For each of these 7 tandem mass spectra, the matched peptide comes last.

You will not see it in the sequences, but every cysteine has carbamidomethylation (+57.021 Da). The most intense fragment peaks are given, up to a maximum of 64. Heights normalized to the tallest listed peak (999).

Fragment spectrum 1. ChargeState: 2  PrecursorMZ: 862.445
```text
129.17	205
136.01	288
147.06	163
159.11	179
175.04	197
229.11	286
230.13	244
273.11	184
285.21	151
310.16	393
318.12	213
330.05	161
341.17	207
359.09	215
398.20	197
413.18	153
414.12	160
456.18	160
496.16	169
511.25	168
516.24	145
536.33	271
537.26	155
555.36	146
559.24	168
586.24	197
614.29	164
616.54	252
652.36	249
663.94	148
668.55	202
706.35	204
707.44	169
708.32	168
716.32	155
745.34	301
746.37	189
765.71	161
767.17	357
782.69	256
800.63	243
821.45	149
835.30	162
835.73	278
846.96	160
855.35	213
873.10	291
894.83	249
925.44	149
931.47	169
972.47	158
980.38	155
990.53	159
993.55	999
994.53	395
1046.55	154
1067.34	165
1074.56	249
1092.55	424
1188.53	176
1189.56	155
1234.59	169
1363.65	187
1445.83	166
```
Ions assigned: 147.06 y1 +K; 310.16 y2 +Y; 536.33 y4 +LL; 707.44 y6 +GN; 972.47 y8 +HQ; 1234.59 y10 +FD; 230.13 b3 +GAT; 1074.56 b10; 1188.53 b11 +N; 1046.55 a10; 129.17 b2 or y1-H2O; 136.01 immonium Y; 1189.56 b11 isotope
Proposed sequence: GATFLFDHQGNLLYK
Chance of being right: 0.99
Could also be: none
Modified residues: none | Calculated mass: 1722.8730 Da | Bonds covered: 8 of 14 | Neutral mass: 1722.875 Da

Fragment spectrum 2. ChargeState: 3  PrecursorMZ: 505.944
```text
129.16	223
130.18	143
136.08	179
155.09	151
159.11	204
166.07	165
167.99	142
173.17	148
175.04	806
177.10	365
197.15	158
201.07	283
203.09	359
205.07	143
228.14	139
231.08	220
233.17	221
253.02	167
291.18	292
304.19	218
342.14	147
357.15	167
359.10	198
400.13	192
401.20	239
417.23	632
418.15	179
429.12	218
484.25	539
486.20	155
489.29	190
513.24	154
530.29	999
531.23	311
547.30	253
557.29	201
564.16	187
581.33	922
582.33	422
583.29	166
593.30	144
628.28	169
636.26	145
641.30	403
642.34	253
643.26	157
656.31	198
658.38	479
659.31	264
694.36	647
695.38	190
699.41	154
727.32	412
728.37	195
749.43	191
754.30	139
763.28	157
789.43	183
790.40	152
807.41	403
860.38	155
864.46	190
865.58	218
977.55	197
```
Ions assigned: 175.04 y1 +R; 304.19 y2 +E; 417.23 y3 +L; 530.29 y4 +L; 658.38 y5 +Q; 789.43 y6 +M; 860.38 y7 +A; 228.14 b2 +VK; 557.29 b5 +AEE; 656.31 b6 +V; 727.32 b7 +A; 513.24 y4-NH3; 641.30 y5-NH3; 418.15 y3 isotope; 531.23 y4 isotope; 659.31 y5 isotope; 728.37 b7 isotope
Proposed sequence: VKAEEVAMQLLER
Chance of being right: 0.99
Could also be: none
Modified residues: none | Calculated mass: 1514.8127 Da | Bonds covered: 9 of 12 | Neutral mass: 1514.810 Da

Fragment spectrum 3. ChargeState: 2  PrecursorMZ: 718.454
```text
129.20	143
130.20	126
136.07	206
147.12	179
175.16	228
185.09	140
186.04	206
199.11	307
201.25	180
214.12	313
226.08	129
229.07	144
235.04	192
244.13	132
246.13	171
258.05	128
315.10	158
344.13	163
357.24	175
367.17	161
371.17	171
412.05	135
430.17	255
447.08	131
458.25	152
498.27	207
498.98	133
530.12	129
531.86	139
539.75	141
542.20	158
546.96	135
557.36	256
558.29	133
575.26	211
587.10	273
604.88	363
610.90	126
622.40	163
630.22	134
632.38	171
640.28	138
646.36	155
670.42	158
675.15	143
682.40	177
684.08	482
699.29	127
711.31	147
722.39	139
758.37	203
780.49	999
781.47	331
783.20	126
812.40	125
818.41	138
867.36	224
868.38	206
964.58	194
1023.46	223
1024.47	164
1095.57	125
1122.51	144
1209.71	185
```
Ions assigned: 147.12 y1 +K; 780.49 y7; 964.58 y9 +AI; 1122.51 y11 +TG; 1209.71 y12 +S; 199.11 a2; 781.47 y7 isotope
Proposed sequence: LLSTGAIPLRPGIK
Chance of being right: 0.90
Could also be: none
Modified residues: none | Calculated mass: 1434.8922 Da | Bonds covered: 5 of 13 | Neutral mass: 1434.893 Da

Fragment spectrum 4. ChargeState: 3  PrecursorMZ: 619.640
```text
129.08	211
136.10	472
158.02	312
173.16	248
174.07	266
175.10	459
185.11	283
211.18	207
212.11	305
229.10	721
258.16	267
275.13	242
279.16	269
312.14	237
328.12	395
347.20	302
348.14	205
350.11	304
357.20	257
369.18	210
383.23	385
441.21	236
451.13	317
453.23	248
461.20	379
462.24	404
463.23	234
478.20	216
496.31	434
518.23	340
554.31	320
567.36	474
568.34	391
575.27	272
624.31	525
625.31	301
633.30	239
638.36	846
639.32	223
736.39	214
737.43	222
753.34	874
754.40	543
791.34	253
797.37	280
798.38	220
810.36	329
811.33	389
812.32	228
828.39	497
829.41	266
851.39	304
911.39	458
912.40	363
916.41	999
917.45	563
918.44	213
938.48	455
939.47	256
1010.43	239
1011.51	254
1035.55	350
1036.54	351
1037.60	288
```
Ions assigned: 175.10 y1 +R; 312.14 y2 +H; 383.23 y3 +A; 496.31 y4 +L; 567.36 y5 +A; 638.36 y6 +A; 753.34 y7 +D; 916.41 y8 +Y; 441.21 b4; 554.31 b5 +L; 828.39 b7 +NC; 478.20 y4-H2O; 736.39 y7-NH3; 1011.51 y9-H2O; 810.36 b7-H2O; 462.24 b8-H2O++; 136.10 immonium Y; 639.32 y6 isotope; 754.40 y7 isotope; 829.41 b7 isotope; 917.45 y8 isotope
Proposed sequence: TPQNLNCIYDAALAHR
Chance of being right: 0.99
Could also be: none
Modified residues: only the fixed ones | Calculated mass: 1855.8999 Da | Bonds covered: 11 of 15 | Neutral mass: 1855.898 Da

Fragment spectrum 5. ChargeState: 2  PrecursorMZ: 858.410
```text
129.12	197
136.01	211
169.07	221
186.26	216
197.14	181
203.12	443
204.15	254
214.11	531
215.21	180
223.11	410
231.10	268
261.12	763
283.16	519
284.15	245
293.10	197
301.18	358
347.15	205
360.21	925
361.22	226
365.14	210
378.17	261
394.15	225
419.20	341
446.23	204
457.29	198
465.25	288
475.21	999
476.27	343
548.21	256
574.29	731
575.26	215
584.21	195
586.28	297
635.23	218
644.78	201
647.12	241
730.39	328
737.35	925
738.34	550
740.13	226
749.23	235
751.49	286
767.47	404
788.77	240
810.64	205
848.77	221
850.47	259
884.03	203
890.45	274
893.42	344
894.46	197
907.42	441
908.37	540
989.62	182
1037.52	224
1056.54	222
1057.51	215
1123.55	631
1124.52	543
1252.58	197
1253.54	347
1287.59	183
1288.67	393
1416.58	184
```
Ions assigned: 204.15 y2 +GK; 261.12 y3 +G; 360.21 y4 +V; 475.21 y5 +D; 574.29 y6 +V; 737.35 y7 +Y; 850.47 y8 +I; 907.42 y9 +G; 1123.55 y11 +SE; 1252.58 y12 +E; 214.11 b2 +VN; 301.18 b3 +S; 129.12 y1-H2O; 457.29 y5-H2O; 890.45 y9-NH3; 197.14 b2-NH3; 283.16 b3-H2O; 446.23 b4-H2O; 136.01 immonium Y; 361.22 y4 isotope; 476.27 y5 isotope; 738.34 y7 isotope; 1124.52 y11 isotope
Proposed sequence: VNSYESEGIYVDVGGK
Chance of being right: 0.99
Could also be: none
Modified residues: none | Calculated mass: 1714.8050 Da | Bonds covered: 12 of 15 | Neutral mass: 1714.805 Da

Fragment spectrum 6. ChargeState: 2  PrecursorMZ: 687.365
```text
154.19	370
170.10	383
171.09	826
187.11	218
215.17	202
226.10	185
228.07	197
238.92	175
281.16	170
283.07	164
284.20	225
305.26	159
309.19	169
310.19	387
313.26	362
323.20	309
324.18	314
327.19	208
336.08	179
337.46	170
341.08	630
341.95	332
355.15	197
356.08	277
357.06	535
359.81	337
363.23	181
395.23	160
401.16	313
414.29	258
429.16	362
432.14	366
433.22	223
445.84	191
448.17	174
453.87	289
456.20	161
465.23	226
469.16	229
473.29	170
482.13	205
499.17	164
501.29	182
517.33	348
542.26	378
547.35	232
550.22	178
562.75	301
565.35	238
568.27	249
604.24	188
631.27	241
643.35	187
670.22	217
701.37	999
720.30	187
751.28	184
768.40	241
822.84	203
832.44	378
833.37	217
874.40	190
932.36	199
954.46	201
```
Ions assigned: 517.33 y5; 701.37 y7 +AL; 832.44 y8 +M; 473.29 y9++ +L; 429.16 b4; 542.26 b5 +L; 401.16 a4; 833.37 y8 isotope
Proposed sequence: (pyro)-QGLFLMALGLGDR
Chance of being right: 0.90
Could also be: none
Modified residues: cyclisation to pyroglutamate on the N-terminus | Calculated mass: 1372.7173 Da | Bonds covered: 4 of 12 | Neutral mass: 1372.715 Da

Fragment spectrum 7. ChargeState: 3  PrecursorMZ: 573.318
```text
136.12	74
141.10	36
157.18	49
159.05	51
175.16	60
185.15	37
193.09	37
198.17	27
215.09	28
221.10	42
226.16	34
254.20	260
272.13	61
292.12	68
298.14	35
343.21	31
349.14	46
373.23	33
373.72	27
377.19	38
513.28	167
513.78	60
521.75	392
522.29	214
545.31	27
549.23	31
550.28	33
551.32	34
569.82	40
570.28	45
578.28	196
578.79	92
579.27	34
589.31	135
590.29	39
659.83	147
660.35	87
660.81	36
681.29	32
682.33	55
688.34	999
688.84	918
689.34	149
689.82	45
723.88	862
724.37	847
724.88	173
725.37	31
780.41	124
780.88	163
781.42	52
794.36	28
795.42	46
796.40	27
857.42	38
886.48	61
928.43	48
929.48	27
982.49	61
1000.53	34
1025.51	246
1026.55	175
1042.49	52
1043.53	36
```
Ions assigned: 175.16 y1 +R; 589.31 y5; 1042.49 y9; 521.75 y9++; 578.28 y10++ +L; 659.83 y11++ +Y; 688.34 y12++ +G; 723.88 y13++ +A; 780.88 y14++ +L; 159.05 b2 +GT; 272.13 b3 +L; 343.21 b4 +A; 215.09 y2-NH3; 857.42 y7-NH3; 1025.51 y9-NH3; 141.10 b2-H2O; 254.20 b3-H2O; 545.31 b6-H2O; 513.28 y9-NH3++ or y9-H2O++; 136.12 immonium Y; 590.29 y5 isotope; 1026.55 y9-NH3 isotope; 1043.53 y9 isotope
Proposed sequence: GTLAGYLPAERPIFGR
Chance of being right: 0.99
Could also be: none
Modified residues: none | Calculated mass: 1716.9311 Da | Bonds covered: 8 of 15 | Neutral mass: 1716.932 Da

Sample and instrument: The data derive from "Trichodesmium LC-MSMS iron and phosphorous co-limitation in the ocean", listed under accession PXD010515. The sample originates from Trichodesmium erythraeum IMS101. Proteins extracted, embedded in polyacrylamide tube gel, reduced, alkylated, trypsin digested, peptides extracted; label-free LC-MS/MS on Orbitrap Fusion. Sample conditions: strain: IMS101. Protease: trypsin. The instrument was Orbitrap Fusion. Expect fragment mass errors of up to 0.5 m/z.